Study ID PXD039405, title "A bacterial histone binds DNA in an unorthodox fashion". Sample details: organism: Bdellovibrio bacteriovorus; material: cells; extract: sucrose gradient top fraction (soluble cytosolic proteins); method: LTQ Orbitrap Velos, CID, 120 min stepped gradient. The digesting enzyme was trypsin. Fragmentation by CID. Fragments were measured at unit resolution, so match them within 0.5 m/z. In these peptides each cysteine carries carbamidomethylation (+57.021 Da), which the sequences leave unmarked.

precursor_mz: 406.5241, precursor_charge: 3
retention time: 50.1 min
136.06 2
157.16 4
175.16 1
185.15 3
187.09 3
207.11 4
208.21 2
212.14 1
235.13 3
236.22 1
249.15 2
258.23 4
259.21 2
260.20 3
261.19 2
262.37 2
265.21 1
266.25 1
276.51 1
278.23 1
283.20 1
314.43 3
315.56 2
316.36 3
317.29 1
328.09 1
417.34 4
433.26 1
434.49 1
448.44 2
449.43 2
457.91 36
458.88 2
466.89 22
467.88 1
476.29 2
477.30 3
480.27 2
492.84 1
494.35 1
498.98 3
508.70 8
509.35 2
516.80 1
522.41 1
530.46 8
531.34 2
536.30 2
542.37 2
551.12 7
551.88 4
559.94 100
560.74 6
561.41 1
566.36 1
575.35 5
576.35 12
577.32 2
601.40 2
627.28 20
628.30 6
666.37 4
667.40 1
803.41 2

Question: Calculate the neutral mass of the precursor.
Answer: 1216.550 Da, obtained as 3 × (m/z − 1.00728).

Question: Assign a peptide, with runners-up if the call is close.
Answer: {"VWEHDEQFK": "confident"}

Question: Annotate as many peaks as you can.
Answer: {"y4+": 551.12, "y5+": 666.37, "y6+": 803.41, "y7++": 466.89, "y8++": 559.94, "y5+ M+1": 667.40}

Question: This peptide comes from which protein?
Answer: AMP nucleosidase (B9G79_12580, A0A1Z3NA88, Bdellovibrio bacteriovorus), residues 163 to 171.

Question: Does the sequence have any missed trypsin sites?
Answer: There are none.